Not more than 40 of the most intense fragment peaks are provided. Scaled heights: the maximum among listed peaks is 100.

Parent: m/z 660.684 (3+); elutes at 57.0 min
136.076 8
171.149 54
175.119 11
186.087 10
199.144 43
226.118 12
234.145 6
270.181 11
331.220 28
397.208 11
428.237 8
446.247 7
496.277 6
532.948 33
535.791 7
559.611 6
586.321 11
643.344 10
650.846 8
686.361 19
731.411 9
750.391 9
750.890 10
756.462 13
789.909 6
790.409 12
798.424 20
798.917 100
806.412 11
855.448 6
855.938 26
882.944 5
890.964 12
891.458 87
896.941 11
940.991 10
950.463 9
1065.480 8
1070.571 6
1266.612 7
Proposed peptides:
- VVANPQAEGQLQWLN[Deamidated]RR (confidence 75%)
- VVANPQAEGQ[Deamidated]LQWLNRR (confidence 15%)
- VVANPQAEGQLQ[Deamidated]WLNRR (confidence 5%)
Neutral mass: 1979.030 Da
Fragment matches (first sequence): a2 at 171.15; y1 at 175.12; int AN at 186.09; b2 at 199.14; int PQ at 226.12; b3 at 270.18; y2 at 331.22; y3-18 at 428.24; y3 at 446.25; y9^2 at 586.32; y10^2 at 650.85; y11^2 at 686.36; y12^2 at 750.39; y12^2 M+1 at 750.89; y13-18^2 at 789.91; y13-17^2 at 790.41; y13^2 at 798.92; y14^2 at 855.94; y15-17^2 at 882.94; y15^2 at 891.46; y16^2 at 940.99

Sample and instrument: Sample source (organism): Homo sapiens. How were the ions fragmented? By HCD.